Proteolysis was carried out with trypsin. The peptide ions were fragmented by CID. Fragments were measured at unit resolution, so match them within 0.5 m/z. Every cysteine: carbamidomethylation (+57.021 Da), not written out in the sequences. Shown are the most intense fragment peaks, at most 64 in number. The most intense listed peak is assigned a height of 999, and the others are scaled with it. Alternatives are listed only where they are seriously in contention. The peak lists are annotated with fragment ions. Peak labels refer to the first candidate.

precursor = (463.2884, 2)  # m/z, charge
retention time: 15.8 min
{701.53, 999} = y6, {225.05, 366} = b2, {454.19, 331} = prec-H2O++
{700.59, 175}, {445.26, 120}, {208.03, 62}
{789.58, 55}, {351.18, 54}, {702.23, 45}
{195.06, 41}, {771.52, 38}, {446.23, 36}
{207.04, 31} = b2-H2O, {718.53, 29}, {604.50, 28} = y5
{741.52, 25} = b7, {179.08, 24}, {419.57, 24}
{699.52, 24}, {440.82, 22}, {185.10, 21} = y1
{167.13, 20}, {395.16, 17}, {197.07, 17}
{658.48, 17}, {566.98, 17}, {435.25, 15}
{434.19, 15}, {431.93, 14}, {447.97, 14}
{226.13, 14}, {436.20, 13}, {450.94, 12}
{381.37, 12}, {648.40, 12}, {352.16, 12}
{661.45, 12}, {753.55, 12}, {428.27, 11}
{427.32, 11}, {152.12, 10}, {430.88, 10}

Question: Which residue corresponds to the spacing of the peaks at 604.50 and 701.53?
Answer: The separation is 97.03, consistent with proline (P) at residue mass 97.05.

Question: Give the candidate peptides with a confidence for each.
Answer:
#1 SHPGLLK[Label:13C(6)15N(2)]R[Label:13C(6)15N(4)] [high, 99%]

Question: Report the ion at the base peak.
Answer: m/z 701.53 is y6: the last 6 residues (PGLLKR), charge 1+.

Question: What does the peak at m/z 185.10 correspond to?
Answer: The identity of the m/z 185.10 peak is y1: the last residue (R), charge 1+.